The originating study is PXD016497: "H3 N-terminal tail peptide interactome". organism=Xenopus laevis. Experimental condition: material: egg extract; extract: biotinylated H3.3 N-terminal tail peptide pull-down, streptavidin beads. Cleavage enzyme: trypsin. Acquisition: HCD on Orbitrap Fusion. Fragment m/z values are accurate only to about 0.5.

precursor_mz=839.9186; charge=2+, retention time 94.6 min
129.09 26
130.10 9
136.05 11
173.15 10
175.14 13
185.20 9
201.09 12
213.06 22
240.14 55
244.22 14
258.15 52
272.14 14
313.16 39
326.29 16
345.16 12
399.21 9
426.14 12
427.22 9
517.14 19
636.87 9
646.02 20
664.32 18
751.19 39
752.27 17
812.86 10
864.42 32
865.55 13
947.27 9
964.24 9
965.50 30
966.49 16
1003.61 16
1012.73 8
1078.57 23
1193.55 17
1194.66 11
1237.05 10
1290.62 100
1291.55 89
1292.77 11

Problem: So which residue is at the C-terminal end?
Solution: Arginine, R.

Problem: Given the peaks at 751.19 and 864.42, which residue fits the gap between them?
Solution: The spacing comes out at 113.23. That corresponds to leucine or isoleucine (L/I), residue mass 113.08.

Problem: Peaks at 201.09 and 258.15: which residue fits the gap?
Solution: The spacing of 57.06 matches glycine (G), whose residue mass is 57.02.

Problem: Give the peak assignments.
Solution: 1290.62 y_11 | 1291.55 y_11 isotope | 240.14 b_3-H2O | 258.15 b_3 | 751.19 y_6 | 864.42 y_7 | 965.50 y_8 | 1078.57 y_9 | 646.02 y_11²⁺ | 517.14 y_4 | 664.32 y_5 | 752.27 y_6 isotope | 1193.55 y_10 | 966.49 y_8 isotope | 272.14 y_2 | 175.14 y_1 | 865.55 y_7 isotope | 201.09 b_2 | 1194.66 y_10 isotope | 173.15 a_2 | 636.87 y_11-H2O²⁺

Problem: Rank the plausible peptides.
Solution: LSGMPDLTLSFMNPR
ID confidence: 99%

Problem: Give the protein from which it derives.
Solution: Adaptor related protein complex 3 subunit mu 2 S homeolog (ap3m2.S, Q5PPX3), residues 212 to 226 (shared; other genes: 1).